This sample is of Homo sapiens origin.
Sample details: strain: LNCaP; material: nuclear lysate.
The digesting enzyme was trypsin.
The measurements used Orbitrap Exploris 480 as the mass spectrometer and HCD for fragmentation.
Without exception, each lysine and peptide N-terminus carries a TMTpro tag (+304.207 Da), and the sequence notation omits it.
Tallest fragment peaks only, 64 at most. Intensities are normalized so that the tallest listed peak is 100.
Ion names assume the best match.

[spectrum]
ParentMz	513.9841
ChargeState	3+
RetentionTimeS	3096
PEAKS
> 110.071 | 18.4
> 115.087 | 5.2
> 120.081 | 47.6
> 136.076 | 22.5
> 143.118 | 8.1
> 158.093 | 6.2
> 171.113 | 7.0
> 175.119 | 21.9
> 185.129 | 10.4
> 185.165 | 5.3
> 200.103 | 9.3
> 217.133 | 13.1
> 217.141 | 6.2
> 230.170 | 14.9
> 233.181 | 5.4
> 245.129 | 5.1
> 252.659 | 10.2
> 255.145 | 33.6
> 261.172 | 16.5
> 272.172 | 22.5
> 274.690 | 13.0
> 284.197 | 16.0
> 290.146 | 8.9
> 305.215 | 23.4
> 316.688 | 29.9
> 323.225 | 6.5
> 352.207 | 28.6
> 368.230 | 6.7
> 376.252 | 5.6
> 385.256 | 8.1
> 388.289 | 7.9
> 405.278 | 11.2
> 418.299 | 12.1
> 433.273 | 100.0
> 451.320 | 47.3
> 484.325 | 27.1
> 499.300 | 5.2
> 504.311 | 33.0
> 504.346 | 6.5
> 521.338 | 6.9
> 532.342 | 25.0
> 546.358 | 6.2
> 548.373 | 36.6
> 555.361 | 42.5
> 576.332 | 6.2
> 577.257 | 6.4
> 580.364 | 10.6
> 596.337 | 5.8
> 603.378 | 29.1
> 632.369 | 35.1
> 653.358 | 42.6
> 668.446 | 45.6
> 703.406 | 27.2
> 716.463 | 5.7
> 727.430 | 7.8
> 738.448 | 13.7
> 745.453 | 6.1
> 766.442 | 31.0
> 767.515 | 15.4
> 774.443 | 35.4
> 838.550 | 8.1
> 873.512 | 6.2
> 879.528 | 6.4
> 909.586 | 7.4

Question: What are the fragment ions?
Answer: y1 (451.32), y2 (580.36), y3 (727.43), b1 (376.25), b2 (433.27), b3 (532.34), b4 (603.38), b5 (716.46), a2 (405.28), a3 (504.35), internal-VAL (284.20), imm. F (120.08), intact tag (305.22)

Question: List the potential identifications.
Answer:
1. AGVALPFEK - secure, 99%

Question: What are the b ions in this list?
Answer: b1, b2, b3, b4 and b5.

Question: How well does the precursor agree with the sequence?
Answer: Calc. m/z 513.9845, error -0.8 ppm.